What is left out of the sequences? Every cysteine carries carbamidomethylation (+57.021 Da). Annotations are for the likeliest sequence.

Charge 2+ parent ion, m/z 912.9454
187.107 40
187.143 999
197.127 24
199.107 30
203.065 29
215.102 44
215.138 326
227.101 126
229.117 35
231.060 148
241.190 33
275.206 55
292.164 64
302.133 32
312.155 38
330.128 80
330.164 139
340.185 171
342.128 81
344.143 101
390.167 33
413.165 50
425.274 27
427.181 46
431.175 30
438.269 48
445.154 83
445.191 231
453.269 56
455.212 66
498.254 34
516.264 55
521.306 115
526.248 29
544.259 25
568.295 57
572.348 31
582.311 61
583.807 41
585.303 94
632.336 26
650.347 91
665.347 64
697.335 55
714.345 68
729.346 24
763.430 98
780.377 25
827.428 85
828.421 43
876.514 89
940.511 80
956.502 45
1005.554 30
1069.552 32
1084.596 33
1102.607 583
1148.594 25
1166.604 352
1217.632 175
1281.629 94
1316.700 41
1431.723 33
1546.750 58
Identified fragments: [(275.206, "y2"), (438.269, "y3"), (585.303, "y4"), (714.345, "y5"), (827.428, "y6"), (940.511, "y7"), (1069.552, "y8"), (1166.604, "y9"), (583.807, "y9++"), (1281.629, "y10"), (215.138, "b2"), (330.164, "b3"), (445.191, "b4"), (544.259, "b5"), (521.306, "y4-CH4SO"), (650.347, "y5-CH4SO"), (763.430, "y6-CH4SO"), (876.514, "y7-CH4SO"), (1005.554, "y8-CH4SO"), (1102.607, "y9-CH4SO"), (1148.594, "y9-H2O"), (1217.632, "y10-CH4SO"), (1316.700, "y11-CH4SO"), (1431.723, "y12-CH4SO"), (1546.750, "y13-CH4SO"), (197.127, "b2-H2O"), (312.155, "b3-H2O"), (427.181, "b4-H2O"), (526.248, "b5-H2O"), (187.143, "a2"), (516.264, "a5"), (187.107, "DV-CO internal"), (199.107, "PE-CO internal"), (203.065, "DD-CO internal"), (215.102, "DV internal"), (227.101, "PE internal"), (229.117, "LD internal"), (231.060, "DD internal"), (292.164, "YK internal"), (330.128, "DDV internal"), (340.185, "PEL internal"), (342.128, "DPE internal"), (344.143, "LDD internal"), (390.167, "LEM[+15.9949] internal"), (445.154, "DDVD internal"), (453.269, "PELL internal"), (455.212, "DPEL internal"), (582.311, "PELLE internal"), (729.346, "PELLEM[+15.9949] internal")]
Top candidate: TLDDVDPELLEM[+15.9949]YKK
Confidence: very high
Modifications: oxidation on M12
Precursor mass error: -5.5 ppm
Share of listed intensity explained: 90%
Bonds covered: 12 of 14
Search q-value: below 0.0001
Precursor neutral mass: 1823.876 Da

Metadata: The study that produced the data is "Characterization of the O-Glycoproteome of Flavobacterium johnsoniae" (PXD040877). Taxonomy: Flavobacterium johnsoniae UW101. Sample conditions: strain: UW101; material: soluble fraction; extract: SDS-PAGE gel bands, trypsin digest. Peptides were produced with trypsin as the protease. The peptides were measured on Orbitrap Fusion Lumos.